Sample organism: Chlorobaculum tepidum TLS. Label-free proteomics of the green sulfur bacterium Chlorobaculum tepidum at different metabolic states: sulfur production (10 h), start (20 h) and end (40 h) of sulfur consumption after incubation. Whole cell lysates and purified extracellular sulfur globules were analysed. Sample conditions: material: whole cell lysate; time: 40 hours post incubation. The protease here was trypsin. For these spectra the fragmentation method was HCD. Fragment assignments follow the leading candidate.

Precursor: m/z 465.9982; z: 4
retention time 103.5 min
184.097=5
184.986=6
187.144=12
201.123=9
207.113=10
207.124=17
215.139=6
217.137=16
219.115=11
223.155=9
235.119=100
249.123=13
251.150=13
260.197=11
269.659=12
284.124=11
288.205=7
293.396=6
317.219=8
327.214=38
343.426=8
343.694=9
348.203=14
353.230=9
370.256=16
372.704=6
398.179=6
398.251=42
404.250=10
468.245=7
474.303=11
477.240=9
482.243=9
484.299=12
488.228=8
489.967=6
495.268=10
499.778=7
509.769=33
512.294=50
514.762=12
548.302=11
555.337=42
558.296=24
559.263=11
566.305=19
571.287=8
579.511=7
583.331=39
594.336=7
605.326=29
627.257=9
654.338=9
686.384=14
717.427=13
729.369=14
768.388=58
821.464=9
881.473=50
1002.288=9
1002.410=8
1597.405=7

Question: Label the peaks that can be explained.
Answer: [(260.197, "y(2)"), (317.219, "y(3)"), (404.250, "y(4)"), (548.302, "y(6)"), (605.326, "y(7)"), (768.388, "y(8)"), (881.473, "y(9)"), (509.769, "y(10) 2+"), (558.296, "y(11) 2+"), (327.214, "b(3)"), (398.251, "b(4)"), (512.294, "b(5)"), (583.331, "b(6)"), (729.369, "b(14) 2+"), (495.268, "b(5)-NH3"), (566.305, "b(6)-NH3"), (482.243, "b(9)-NH3 2+"), (370.256, "a(4)"), (484.299, "a(5)"), (555.337, "a(6)"), (207.124, "PH-CO internal"), (223.155, "HL-CO internal"), (235.119, "PH internal"), (251.150, "HL internal"), (348.203, "PHL internal"), (398.179, "YPH internal")]

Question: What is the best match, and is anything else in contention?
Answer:
#1 RLGANAYPHLYGGSSGLK	0.99